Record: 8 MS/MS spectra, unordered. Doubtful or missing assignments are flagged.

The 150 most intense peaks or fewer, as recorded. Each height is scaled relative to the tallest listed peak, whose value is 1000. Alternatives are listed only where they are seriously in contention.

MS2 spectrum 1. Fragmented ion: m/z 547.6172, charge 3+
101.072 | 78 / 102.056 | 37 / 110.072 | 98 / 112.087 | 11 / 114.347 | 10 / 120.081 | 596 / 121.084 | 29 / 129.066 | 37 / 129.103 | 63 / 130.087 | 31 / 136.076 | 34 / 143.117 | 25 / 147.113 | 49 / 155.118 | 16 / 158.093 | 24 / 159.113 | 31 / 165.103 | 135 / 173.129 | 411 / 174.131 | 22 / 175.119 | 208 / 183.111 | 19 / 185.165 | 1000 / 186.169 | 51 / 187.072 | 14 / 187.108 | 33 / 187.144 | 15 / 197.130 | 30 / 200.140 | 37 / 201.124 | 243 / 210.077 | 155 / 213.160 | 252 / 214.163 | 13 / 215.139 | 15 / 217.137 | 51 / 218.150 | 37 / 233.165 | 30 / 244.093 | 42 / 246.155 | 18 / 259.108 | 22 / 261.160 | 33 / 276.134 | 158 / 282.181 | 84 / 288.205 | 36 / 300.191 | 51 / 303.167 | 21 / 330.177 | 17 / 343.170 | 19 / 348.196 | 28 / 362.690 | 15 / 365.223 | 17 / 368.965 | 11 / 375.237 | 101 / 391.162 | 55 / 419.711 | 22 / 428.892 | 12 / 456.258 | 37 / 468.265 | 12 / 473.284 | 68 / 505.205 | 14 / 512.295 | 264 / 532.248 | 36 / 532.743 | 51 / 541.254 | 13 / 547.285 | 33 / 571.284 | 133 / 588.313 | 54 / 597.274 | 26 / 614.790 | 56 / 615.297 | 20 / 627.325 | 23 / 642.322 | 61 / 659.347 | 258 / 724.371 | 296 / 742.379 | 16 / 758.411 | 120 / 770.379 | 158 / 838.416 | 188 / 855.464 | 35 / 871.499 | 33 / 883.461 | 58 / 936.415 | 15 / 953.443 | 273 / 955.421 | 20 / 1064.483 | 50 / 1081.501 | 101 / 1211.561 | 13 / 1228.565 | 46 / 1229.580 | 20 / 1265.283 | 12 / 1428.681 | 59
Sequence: LVSLFQDNPDHSIR [secure]
Formula: C72H113N21O23 | Stretches of unproven order: L1-V2
Fragment ions: a2 185.17 | Imm-F 120.08 | int. SL-CO 173.13 | y6 724.37 | y8 953.44 | y4 512.30 | b2 213.16 | int. SL 201.12 | y1 175.12 | y7 838.42 | int. FQ 276.13 | y9 1081.50 | y3 375.24 | Imm-H 110.07 | b3-H2O 282.18 | Imm-Q 101.07 | y12 1428.68 | y10 2+ 614.79 | int. FQD 391.16 | b3 300.19 | a2 13C 186.17 | y9-NH3 2+ 532.74 | y9-NH3 1064.48 | y10 1228.57 | int. QD 244.09 | y2 288.21 | y9-H2O 2+ 532.25 | int. VS 187.11 | int. LF 261.16 | int. VS-CO 159.11 | int. LF-CO 233.17 | Imm-F 13C 121.08 | y1-NH3 158.09 | y5 627.33 | y7 2+ 419.71 | int. SL-CO 13C 174.13 | int. SL-H2O 183.11 | y6 2+ 362.69 | y8-NH3 936.42 | int. FQDN 505.21 | y9 2+ 541.25 | b2 13C 214.16 | Imm-R-NH3 112.09

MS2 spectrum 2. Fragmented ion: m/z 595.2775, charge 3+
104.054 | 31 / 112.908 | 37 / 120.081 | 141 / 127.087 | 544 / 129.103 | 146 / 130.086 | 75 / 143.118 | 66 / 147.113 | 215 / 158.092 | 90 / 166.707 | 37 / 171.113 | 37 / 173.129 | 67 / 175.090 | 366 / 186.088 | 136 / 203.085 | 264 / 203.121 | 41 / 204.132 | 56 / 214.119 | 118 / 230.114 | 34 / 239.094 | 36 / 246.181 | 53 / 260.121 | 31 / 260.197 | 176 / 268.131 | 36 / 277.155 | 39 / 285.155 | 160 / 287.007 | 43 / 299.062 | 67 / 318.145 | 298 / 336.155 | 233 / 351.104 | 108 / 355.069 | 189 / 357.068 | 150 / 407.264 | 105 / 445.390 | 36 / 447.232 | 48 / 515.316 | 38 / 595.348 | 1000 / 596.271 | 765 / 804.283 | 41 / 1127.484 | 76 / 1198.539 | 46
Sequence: AMVNAVAGANEGDHHYK [probable]
Formula: C75H114N24O25S | Stretches of unproven order: A1-M2, V3-V6, G8-H14, H15-Y16
Fragment ions: a2 175.09 | b2 203.09 | y1 147.11 | int. VNA 285.16 | y1-H2O 129.10 | y10 1127.48 | y1-NH3 130.09 | y3 447.23 | y11 1198.54 | Imm-M 104.05

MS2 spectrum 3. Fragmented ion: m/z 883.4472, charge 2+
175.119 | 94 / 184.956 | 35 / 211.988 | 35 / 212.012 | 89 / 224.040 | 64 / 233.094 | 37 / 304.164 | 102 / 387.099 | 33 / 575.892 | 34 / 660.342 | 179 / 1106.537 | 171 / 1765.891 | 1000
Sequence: FRQLDGVTVYGPEER [uncertain]
Fragment ions: parent 1765.89 | b5 660.34 | y10 1106.54 | y2 304.16 | y1 175.12

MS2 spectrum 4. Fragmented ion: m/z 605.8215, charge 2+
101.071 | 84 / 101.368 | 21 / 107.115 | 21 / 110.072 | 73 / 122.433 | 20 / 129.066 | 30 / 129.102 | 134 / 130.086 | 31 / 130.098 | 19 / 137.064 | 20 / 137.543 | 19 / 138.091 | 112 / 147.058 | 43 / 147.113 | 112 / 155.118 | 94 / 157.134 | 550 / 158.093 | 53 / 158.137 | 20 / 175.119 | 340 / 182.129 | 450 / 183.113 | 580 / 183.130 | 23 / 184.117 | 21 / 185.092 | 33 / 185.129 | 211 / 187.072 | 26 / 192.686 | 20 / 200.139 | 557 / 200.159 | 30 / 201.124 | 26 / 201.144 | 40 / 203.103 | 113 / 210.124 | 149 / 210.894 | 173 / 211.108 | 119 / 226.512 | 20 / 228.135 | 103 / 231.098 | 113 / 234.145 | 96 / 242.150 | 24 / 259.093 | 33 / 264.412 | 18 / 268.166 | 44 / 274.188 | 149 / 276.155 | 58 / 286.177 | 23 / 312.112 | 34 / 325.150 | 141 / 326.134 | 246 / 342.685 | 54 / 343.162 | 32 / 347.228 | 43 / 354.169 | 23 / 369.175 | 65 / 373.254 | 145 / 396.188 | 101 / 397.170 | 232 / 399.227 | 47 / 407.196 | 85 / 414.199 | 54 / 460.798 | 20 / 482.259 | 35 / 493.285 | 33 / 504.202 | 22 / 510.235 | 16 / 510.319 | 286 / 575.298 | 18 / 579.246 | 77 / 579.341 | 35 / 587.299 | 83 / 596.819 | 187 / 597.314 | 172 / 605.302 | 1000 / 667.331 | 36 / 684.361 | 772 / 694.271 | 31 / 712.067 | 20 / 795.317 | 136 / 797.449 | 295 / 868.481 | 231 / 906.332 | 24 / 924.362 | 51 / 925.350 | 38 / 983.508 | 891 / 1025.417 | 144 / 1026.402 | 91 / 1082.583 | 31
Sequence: QVDAIC[+71.0371]HVVR [probable]
Fragment ions: y8 983.51 | y5 684.36 | a2 200.14 | int. AI-CO 157.13 | y1 175.12 | y6 797.45 | y4 510.32 | b3-NH3 326.13 | b4-NH3 397.17 | y7 868.48 | int. AI 185.13 | parent-H2O 2+ 596.82 | b2-H2O 210.12 | y2 274.19 | y3 373.25 | b3-H2O 325.15 | b2-NH3 211.11 | b2 228.14 | b4-H2O 396.19 | a1 101.07 | Imm-H 110.07 | y5 2+ 342.69 | b4 414.20 | y1-NH3 158.09 | y6 2+ 399.23 | a2 13C 201.14 | y5-NH3 667.33 | int. C[+71.0371]H 312.11 | y4-NH3 493.29 | b3 343.16 | y9 1082.58 | int. DA 187.07 | int. AI-CO 13C 158.14

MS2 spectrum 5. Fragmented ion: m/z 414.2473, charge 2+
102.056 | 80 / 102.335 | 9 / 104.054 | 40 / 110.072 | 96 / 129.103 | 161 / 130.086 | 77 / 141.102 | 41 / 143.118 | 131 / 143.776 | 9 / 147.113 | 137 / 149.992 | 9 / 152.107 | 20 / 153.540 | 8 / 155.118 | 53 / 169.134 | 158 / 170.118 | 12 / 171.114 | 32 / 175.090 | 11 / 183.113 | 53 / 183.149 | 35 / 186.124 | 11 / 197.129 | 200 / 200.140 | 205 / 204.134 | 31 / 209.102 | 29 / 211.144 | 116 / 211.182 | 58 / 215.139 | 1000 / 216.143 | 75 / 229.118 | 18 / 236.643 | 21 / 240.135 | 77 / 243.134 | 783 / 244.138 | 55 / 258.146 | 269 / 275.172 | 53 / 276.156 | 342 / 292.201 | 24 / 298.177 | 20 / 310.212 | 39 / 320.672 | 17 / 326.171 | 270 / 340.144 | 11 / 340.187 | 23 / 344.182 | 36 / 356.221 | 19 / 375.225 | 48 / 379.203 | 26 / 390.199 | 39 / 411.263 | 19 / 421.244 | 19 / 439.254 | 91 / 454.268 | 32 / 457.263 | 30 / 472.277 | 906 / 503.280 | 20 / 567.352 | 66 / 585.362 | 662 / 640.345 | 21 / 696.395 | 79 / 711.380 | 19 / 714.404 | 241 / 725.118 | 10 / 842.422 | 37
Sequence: LELPVEK [secure]
Formula: C38H66N8O12 | Stretches of unproven order: none
Fragment ions: a2 215.14 | y4 472.28 | b2 243.13 | y5 585.36 | y2 276.16 | int. PVE 326.17 | y2-H2O 258.15 | y6 714.40 | int. PV 197.13 | y1-H2O 129.10 | int. PV-CO 169.13 | y1 147.11 | int. LP 211.14 | int. ELPV 439.25 | Imm-E 102.06 | y6-H2O 696.40 | y1-NH3 130.09 | a2 13C 216.14 | y5-H2O 567.35 | b2 13C 244.14 | y3 375.23 | int. LPV 310.21 | int. LP-CO 183.15 | y4-H2O 454.27 | int. ELP 340.19 | y4 2+ 236.64 | b3 356.22 | int. VE 229.12

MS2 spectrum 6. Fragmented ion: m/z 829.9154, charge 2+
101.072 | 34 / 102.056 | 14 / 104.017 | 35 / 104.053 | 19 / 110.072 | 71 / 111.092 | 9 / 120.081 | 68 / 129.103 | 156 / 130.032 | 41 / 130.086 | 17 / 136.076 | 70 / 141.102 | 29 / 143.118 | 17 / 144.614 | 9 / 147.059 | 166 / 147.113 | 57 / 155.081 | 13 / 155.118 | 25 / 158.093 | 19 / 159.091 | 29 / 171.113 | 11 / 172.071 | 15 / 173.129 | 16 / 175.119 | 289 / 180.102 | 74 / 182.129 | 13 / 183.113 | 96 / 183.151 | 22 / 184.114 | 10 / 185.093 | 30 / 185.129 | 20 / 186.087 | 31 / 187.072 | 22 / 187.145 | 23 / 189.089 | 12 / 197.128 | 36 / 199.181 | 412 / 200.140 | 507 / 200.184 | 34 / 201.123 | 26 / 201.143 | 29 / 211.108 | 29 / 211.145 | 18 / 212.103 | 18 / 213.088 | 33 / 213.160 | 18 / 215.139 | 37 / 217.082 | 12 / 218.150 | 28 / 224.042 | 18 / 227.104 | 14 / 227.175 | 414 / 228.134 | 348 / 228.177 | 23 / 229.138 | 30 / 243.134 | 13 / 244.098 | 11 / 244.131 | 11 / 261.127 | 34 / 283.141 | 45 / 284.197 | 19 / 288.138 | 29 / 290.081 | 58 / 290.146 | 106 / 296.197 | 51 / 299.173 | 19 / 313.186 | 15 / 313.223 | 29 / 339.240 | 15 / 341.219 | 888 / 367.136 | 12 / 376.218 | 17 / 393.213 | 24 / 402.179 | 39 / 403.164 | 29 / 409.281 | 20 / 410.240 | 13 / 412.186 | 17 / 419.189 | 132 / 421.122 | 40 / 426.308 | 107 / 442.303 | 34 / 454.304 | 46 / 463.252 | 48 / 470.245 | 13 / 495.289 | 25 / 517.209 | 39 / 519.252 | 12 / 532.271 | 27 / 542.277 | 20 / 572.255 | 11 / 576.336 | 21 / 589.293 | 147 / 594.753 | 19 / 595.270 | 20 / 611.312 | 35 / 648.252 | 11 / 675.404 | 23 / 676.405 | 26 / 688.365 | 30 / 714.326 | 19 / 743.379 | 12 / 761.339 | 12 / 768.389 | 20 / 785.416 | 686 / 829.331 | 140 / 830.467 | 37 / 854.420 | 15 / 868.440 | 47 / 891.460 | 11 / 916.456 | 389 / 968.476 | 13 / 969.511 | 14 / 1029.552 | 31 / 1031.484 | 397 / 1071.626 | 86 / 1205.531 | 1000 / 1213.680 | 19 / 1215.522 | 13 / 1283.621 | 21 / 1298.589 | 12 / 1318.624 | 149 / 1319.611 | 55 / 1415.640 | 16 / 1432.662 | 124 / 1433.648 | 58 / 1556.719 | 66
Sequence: ILNIC[+71.0371]DMPVGIEDR [probable]
Fragment ions: y10 1205.53 | b3 341.22 | y7 785.42 | int. LN-CO 200.14 | b2 227.18 | a2 199.18 | y9 1031.48 | y8 916.46 | int. LN 228.13 | y1 175.12 | y11 1318.62 | y5 589.29 | y3 419.19 | y12 1432.66 | a4 426.31 | y2 290.15 | int. C[+71.0371]D 290.08 | b4 454.30 | int. C[+71.0371]DM 421.12 | int. NIC[+71.0371] 402.18 | int. NIC[+71.0371]D 517.21 | int. IE-CO 215.14 | int. PV 197.13 | a2 13C 200.18 | int. LN 13C 229.14 | y6 688.37 | a3 313.22 | int. IC[+71.0371] 288.14 | int. IC[+71.0371]D 403.16 | int. LN-CO 13C 201.14 | y4 532.27 | y7 2+ 393.21 | b2 13C 228.18 | y7-NH3 768.39 | y1-NH3 158.09 | Imm-M 104.05 | y10-NH3 2+ 594.75 | int. GI-CO 143.12 | y12-NH3 1415.64 | Imm-E 102.06 | int. IE 243.13 | b6 743.38 | int. GI 171.11

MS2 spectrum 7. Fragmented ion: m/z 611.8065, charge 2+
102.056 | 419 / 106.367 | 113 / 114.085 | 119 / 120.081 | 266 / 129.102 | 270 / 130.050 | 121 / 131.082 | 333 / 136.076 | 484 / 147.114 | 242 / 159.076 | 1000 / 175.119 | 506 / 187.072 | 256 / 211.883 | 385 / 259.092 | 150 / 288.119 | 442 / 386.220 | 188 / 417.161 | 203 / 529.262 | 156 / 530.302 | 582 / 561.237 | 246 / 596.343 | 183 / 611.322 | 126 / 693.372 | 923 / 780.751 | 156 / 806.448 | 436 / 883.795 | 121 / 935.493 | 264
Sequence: TGEELYNQIR [secure]
Formula: C52H83N15O19 | Stretches of unproven order: T1-G2, N7-I9
Fragment ions: b2 159.08 | y5 693.37 | y4 530.30 | y1 175.12 | Imm-Y 136.08 | b3 288.12 | y6 806.45 | Imm-E 102.06 | a2 131.08 | y7 935.49 | int. GE 187.07 | b4 417.16 | int. EE 259.09

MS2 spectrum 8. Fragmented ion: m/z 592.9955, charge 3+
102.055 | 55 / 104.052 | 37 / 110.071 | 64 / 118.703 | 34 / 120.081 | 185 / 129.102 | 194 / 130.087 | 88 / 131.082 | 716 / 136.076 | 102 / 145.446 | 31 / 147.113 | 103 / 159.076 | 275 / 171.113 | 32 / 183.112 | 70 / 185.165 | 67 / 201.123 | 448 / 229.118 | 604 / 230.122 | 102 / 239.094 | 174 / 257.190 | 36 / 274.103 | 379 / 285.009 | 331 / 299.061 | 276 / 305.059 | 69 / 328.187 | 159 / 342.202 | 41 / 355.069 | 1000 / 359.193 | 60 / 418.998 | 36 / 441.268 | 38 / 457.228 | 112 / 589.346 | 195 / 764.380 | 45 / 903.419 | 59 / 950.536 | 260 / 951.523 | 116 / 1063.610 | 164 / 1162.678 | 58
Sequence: SADIVEVIGDYVQLKK [probable]
Formula: C80H133N19O26 | Stretches of unproven order: S1-A2, I4-E6, G9-K15
Fragment ions: a2 131.08 | b3 274.10 | b2 159.08 | y8 950.54 | y1-H2O 129.10 | y9 1063.61 | int. DIV 328.19 | int. DIVE 457.23 | y1 147.11 | Imm-Y 136.08 | y1-NH3 130.09 | y10 1162.68 | Imm-E 102.06 | int. IVE 342.20 | int. IVEV 441.27

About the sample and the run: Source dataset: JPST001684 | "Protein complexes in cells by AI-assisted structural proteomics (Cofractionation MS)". Organism: Bacillus subtilis subsp. subtilis str. 168. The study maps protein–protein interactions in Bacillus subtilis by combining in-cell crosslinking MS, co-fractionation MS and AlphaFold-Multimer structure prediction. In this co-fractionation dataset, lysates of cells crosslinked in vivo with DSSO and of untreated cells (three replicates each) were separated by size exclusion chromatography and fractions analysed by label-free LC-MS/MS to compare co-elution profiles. The peptides come from proteins digested with trypsin. The instrument in this experiment was Q Exactive.